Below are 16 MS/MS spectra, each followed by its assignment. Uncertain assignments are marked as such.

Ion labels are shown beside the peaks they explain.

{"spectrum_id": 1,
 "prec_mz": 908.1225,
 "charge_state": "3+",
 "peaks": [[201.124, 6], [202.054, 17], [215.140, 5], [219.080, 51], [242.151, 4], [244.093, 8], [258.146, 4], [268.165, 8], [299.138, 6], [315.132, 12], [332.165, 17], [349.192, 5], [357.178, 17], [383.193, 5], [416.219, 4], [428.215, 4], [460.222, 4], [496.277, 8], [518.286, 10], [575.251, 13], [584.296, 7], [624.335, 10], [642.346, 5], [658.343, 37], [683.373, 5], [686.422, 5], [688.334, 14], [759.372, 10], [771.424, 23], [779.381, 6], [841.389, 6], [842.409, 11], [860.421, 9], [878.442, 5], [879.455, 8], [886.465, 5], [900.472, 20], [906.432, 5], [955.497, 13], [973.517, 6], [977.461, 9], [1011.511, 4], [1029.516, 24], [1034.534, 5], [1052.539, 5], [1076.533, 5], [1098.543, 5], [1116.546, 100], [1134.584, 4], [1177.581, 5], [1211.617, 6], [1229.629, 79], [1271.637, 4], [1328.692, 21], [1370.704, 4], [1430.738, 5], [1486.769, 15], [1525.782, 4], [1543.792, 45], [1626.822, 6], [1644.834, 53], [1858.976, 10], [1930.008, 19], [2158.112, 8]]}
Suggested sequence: no confident match

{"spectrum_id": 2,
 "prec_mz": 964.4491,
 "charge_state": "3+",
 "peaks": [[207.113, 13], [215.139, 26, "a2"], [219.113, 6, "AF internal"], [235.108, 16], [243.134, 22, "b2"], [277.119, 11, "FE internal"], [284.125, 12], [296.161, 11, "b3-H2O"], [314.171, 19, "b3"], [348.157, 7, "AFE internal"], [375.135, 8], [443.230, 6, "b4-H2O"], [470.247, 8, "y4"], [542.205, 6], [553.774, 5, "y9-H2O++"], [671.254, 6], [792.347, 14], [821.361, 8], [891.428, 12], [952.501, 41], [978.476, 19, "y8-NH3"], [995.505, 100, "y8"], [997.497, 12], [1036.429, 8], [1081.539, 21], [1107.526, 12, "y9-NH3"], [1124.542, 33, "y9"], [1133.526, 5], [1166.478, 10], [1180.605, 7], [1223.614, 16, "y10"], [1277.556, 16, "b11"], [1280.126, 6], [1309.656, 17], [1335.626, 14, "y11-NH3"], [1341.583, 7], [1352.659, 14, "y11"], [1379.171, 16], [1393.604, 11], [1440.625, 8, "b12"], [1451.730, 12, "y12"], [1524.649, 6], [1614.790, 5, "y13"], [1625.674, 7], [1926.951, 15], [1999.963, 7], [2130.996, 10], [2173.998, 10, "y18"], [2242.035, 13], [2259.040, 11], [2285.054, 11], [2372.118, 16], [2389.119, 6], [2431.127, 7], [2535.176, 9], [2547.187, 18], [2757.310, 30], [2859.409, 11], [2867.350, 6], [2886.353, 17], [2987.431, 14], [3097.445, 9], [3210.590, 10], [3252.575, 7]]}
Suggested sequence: ELAFEQMNNAEYVEVEPEQK[Carbamyl]TGHR, probability 0.40; or anything else, probability 0.60

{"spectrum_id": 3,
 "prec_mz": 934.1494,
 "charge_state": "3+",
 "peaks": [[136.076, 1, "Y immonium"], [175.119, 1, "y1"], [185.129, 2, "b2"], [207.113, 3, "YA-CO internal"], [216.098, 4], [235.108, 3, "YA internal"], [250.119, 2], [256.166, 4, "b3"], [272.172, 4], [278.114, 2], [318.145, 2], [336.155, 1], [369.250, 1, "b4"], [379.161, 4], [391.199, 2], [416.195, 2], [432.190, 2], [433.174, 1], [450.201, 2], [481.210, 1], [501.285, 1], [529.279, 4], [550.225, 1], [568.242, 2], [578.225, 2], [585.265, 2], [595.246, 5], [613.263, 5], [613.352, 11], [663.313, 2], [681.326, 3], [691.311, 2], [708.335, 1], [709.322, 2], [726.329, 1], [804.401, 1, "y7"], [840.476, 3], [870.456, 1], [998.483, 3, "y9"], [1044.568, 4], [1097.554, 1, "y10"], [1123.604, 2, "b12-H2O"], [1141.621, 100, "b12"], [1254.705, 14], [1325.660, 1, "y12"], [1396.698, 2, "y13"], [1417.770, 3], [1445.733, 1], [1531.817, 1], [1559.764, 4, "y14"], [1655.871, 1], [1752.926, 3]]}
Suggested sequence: LAALLDSGITDAVYAEVVGHGEVWSAR as its M+1 isotope, probability 0.90

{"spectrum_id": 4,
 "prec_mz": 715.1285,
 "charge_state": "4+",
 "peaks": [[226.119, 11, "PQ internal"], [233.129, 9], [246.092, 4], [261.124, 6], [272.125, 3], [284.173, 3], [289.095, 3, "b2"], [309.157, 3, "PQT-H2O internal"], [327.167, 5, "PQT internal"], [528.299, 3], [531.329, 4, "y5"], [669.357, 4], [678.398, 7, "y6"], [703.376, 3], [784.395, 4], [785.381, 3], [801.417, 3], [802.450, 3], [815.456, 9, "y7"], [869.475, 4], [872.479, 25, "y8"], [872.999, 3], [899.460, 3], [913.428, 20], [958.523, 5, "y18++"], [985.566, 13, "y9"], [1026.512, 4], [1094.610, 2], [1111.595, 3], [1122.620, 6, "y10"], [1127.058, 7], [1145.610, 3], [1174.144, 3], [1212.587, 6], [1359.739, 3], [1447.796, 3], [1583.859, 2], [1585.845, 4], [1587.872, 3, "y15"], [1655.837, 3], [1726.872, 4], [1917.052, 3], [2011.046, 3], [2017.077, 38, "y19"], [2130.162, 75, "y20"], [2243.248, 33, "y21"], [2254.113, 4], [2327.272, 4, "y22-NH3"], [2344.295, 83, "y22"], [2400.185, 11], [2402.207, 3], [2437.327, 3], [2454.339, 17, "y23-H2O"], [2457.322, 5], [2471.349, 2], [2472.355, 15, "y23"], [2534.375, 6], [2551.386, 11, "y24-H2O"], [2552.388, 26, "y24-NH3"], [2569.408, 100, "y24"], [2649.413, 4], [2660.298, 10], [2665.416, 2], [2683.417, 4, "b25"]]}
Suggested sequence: [Carbamyl]-MNPQTILTGDRPTGPLHLGHFVGSLR, probability 0.85; or anything else, probability 0.15

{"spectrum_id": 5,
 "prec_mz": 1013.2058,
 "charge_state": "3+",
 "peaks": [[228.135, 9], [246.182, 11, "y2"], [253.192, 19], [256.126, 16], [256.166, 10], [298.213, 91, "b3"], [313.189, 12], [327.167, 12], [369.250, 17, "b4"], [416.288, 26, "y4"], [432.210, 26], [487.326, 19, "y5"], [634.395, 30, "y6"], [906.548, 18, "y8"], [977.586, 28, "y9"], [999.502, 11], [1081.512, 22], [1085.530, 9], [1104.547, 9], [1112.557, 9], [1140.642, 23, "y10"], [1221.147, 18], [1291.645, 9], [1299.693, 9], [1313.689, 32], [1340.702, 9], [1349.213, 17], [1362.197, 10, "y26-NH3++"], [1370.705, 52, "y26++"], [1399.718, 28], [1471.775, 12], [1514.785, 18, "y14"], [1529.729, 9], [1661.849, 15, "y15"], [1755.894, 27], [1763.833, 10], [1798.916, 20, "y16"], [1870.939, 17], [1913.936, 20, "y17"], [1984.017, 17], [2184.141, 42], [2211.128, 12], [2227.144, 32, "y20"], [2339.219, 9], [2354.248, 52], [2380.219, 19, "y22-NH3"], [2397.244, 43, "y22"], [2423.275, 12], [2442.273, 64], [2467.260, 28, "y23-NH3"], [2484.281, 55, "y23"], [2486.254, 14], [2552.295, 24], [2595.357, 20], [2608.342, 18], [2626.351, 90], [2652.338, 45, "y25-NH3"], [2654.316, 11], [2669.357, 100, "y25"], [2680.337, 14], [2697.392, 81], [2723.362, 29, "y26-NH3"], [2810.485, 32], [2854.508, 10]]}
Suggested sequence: ALLAGQSGISLIDHFDTSAYATK[Carbamyl]FAGLVK, probability 0.90

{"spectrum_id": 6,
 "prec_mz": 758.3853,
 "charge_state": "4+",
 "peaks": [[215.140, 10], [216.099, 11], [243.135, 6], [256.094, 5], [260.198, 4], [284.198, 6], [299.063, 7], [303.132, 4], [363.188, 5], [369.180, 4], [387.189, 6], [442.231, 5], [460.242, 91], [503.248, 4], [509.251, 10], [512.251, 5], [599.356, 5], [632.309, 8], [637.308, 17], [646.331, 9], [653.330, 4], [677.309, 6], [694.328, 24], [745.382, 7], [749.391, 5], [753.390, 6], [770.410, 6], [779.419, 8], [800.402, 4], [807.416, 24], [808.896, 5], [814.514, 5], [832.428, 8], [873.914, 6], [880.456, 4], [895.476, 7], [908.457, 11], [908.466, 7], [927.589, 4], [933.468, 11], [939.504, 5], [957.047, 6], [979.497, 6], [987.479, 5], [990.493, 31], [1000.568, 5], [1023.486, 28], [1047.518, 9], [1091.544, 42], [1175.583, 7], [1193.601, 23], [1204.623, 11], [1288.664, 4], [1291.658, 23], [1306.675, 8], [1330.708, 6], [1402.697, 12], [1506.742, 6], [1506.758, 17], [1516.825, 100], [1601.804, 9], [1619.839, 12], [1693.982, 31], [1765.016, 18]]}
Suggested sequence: no reliable match

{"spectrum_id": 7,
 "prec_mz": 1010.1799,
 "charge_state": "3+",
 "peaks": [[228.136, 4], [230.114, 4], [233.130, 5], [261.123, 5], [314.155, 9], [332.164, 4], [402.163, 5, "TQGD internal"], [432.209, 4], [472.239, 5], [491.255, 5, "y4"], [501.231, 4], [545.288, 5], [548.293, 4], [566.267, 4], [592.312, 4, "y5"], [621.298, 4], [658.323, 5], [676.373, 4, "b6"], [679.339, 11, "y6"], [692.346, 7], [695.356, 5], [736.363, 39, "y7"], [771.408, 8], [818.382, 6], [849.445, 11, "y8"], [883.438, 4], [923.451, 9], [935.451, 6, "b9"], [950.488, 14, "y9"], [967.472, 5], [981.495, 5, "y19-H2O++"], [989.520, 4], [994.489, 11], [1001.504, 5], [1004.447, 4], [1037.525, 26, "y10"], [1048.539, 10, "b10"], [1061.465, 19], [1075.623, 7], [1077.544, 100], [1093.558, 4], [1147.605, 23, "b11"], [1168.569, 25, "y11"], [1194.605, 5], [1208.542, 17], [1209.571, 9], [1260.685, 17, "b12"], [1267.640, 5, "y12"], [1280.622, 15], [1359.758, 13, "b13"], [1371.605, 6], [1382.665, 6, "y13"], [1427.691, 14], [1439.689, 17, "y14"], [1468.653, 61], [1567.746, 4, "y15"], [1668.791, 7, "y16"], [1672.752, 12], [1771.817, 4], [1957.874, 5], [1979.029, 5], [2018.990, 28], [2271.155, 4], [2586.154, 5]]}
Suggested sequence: DKGYLVSGDIVIVTQGDVMSTIGSTNTTR as its M+1 isotope, probability 0.99

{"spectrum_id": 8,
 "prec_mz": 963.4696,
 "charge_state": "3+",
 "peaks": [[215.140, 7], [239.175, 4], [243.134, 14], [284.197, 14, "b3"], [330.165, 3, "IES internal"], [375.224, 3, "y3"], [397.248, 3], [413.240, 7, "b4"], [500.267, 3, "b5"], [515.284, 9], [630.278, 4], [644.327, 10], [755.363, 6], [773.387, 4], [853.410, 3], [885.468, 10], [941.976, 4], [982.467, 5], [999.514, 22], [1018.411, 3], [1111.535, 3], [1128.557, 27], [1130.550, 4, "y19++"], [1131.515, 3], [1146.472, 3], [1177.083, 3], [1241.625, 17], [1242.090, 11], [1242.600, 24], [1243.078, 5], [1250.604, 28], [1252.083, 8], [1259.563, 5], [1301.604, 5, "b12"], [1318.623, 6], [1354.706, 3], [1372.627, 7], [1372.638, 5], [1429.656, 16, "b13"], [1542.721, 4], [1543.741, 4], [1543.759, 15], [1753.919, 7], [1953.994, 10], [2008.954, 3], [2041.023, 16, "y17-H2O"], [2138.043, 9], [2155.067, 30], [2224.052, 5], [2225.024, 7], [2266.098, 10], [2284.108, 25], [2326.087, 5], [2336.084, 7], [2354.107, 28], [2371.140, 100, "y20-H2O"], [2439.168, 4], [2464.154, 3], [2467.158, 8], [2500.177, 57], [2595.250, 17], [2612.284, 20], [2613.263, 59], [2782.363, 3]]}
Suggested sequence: AVIESENSAERDQLLENLQEGM[Carbamidomethyl]EVK, probability 0.25; or AVIESENSAERDQLLE[Carbamidomethyl]NLQEGMEVK, probability 0.05; or AVIESENSAERDQLLENLQE[Carbamidomethyl]GMEVK, probability 0.05; or anything else, probability 0.65
These differ only in where the modification sits.

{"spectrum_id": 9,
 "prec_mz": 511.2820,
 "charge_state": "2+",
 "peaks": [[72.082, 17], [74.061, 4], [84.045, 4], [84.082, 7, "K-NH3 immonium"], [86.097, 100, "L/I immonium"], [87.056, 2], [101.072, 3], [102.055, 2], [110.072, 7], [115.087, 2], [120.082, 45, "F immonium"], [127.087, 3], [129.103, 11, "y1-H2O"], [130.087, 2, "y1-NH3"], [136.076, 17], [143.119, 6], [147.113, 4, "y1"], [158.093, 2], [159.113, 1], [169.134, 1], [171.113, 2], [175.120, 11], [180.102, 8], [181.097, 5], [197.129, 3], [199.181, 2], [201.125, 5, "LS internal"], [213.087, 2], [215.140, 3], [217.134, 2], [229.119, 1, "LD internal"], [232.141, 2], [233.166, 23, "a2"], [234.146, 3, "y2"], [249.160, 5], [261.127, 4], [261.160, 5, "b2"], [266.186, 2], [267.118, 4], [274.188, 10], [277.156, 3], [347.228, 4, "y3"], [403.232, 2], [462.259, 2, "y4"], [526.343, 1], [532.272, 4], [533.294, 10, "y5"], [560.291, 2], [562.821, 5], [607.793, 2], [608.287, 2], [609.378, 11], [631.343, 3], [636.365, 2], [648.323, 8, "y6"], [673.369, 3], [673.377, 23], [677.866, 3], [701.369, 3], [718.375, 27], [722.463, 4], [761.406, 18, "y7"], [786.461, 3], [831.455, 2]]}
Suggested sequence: FLLDAN[Deamidated]LSK, probability 0.98

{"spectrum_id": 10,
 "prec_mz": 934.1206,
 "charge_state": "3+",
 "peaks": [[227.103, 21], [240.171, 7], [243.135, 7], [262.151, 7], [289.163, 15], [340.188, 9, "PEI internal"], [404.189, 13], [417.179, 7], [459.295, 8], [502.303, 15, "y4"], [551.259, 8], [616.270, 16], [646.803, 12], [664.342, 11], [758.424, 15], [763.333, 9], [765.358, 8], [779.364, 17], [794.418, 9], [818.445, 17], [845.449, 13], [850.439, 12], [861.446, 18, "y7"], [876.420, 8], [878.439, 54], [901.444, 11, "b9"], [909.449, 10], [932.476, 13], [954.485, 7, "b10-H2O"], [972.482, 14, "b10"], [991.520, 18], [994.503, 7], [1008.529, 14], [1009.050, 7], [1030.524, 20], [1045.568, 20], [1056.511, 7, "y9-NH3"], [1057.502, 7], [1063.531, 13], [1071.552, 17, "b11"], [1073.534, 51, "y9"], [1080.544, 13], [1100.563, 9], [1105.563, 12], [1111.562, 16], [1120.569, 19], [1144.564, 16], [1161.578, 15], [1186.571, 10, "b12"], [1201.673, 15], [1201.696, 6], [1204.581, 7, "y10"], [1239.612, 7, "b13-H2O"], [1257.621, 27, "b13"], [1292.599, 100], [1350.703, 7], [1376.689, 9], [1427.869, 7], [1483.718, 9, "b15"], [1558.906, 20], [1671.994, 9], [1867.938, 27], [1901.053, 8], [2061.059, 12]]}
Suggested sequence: SPAGAIQFEAVDAPEIMPDPFDPSK[Carbamyl]K, probability 0.35; or anything else, probability 0.65

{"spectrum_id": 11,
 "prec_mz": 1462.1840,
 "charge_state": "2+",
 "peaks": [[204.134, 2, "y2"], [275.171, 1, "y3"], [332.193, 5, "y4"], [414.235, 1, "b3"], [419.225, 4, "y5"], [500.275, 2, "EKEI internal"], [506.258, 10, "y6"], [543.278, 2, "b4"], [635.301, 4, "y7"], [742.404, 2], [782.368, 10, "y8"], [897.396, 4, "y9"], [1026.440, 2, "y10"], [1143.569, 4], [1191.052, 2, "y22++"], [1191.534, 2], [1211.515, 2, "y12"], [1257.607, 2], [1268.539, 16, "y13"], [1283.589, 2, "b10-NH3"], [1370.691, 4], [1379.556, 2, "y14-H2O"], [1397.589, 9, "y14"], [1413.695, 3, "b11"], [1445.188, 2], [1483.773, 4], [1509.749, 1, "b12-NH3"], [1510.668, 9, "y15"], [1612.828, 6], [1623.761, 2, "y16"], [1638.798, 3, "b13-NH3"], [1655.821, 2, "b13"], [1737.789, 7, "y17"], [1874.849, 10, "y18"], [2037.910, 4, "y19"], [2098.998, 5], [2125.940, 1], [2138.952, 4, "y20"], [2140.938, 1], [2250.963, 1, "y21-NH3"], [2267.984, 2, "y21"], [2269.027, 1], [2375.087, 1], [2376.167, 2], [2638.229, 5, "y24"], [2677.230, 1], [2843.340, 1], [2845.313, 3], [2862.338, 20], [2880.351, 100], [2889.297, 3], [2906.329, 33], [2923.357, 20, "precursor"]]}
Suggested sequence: [Carbamyl]-LEKEIETYHNLLEGGQEDFESSGAGK, probability 0.50; or LEK[Carbamyl]EIETYHNLLEGGQEDFESSGAGK, probability 0.35; or anything else, probability 0.15
These differ only in where the modification sits.

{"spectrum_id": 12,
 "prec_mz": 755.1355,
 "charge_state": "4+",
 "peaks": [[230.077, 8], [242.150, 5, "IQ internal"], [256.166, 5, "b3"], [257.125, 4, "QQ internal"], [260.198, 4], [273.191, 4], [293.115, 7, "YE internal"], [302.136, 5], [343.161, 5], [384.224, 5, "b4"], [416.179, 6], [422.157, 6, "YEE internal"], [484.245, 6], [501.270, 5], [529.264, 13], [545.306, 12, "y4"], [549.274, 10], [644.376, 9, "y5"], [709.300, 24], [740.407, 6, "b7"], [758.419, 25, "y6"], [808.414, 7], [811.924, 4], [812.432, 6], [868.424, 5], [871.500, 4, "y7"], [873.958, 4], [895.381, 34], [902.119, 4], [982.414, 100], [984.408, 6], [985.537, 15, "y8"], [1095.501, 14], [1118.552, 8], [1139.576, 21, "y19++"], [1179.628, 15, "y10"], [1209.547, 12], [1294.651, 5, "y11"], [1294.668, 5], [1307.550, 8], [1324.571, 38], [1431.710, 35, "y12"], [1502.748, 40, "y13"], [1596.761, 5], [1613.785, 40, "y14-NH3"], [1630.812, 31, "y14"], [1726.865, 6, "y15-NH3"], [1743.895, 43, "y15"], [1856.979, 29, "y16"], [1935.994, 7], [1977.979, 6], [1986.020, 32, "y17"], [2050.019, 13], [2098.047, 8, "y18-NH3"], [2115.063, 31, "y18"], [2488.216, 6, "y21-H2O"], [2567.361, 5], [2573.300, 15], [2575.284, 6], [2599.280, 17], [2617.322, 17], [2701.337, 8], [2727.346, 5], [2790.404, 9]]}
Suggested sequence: LAAQQGK[Carbamyl]YEEIIQAHDGHNLNVQLER, probability 0.90

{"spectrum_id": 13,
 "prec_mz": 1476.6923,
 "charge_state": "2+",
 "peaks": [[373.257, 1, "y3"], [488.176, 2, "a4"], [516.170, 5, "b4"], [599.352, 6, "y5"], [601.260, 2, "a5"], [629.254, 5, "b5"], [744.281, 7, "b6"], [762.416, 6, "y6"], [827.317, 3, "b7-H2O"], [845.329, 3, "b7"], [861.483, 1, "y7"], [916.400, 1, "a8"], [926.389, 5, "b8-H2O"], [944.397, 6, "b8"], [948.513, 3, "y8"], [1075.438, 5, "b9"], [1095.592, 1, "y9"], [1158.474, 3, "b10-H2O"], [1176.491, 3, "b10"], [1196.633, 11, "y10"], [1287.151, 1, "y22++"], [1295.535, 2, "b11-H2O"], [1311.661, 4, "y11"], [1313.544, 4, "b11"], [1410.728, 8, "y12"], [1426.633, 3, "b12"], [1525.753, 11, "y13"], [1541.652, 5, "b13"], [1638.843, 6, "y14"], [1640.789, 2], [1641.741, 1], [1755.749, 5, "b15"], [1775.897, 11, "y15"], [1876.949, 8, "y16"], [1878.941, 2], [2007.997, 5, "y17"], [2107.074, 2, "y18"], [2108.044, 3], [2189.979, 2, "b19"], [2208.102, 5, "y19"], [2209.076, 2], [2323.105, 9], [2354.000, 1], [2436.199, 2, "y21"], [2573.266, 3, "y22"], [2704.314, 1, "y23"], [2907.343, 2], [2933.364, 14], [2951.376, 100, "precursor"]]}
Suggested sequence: SC[Carbamidomethyl]MHLDTVMTHIDVDTFSVYPEVVR as its M+1 isotope, probability 0.99

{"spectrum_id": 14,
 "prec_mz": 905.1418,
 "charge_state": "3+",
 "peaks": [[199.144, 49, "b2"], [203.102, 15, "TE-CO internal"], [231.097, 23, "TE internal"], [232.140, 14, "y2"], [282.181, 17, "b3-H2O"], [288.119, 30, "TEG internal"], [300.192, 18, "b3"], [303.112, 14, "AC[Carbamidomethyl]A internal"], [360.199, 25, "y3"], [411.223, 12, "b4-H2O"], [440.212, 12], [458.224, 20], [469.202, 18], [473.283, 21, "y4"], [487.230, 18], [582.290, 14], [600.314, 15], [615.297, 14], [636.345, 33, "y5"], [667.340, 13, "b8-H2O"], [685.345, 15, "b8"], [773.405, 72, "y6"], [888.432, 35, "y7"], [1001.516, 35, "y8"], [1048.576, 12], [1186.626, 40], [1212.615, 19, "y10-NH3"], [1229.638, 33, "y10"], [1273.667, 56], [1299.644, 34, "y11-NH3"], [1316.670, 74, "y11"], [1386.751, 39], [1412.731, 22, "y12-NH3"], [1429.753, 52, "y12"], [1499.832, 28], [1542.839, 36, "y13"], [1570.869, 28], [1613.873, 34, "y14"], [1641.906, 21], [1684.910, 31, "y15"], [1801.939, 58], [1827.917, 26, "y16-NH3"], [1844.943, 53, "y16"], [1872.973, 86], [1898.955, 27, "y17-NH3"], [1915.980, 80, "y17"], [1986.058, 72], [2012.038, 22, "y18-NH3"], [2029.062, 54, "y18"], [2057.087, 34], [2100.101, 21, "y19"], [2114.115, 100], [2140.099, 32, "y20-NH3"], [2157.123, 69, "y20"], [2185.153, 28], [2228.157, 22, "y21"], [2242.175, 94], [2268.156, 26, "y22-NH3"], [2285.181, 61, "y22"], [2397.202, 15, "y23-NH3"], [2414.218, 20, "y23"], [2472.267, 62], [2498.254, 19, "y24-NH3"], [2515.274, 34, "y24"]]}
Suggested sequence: VVTEGAGALAC[Carbamidomethyl]AALLSGK[Carbamyl]LDHYIQGR, probability 0.90

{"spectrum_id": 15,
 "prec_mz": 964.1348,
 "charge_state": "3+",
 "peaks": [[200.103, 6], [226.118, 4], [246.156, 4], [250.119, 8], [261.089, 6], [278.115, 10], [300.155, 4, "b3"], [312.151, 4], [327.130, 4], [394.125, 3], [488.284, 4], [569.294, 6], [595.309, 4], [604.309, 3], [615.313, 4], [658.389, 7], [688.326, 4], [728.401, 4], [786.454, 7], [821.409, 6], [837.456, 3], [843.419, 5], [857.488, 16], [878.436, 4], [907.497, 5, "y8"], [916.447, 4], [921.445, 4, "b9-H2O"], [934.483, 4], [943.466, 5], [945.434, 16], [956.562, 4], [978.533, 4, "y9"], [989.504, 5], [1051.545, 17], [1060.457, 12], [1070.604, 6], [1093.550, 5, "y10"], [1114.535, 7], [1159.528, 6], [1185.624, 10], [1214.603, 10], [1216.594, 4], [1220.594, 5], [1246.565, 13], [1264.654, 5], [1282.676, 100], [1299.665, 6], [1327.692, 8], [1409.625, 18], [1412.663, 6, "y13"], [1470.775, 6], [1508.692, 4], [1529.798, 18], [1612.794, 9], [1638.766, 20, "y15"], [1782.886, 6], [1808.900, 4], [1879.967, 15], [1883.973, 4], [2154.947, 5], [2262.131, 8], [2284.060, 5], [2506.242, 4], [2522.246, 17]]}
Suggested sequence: DALPLQQ[Deamidated]GDVTLPEGDFDATFDAQVVK, probability 0.30; or DALPLQ[Deamidated]QGDVTLPEGDFDATFDAQVVK, probability 0.25; or anything else, probability 0.45

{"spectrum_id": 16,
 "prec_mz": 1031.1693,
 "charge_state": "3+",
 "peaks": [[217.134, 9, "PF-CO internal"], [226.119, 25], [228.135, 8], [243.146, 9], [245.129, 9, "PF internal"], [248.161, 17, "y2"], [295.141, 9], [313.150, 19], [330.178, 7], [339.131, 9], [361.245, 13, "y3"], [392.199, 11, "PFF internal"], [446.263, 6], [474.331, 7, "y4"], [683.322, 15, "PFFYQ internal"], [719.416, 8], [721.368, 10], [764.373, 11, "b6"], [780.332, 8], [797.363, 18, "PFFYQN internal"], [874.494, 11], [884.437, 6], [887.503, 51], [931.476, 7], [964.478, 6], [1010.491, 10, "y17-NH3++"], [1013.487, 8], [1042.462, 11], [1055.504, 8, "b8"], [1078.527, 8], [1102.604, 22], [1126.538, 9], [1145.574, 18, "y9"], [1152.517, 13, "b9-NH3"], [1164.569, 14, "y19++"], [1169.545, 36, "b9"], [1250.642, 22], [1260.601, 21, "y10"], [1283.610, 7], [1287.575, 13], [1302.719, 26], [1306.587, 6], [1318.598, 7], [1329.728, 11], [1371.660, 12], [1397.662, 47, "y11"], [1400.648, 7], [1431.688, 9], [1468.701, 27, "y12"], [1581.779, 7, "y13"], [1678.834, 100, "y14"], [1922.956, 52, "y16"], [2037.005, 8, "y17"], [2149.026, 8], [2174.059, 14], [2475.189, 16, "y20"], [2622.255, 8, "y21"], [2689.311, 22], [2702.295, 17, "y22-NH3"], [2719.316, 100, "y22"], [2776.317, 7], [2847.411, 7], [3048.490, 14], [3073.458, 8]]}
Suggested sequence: SNK[Carbamyl]PFFYQNPFPLAHDDTEYYLLTK, probability 0.35; or [Carbamyl]-SNKPFFYQNPFPLAHDDTEYYLLTK, probability 0.10; or anything else, probability 0.55
These differ only in where the modification sits.

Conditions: Species: Enterobacter cloacae. Protein digestion was performed with trypsin. The instrument in this experiment was Q Exactive Plus. Fragments with a clear isotope pattern were recalculated as singly charged ions.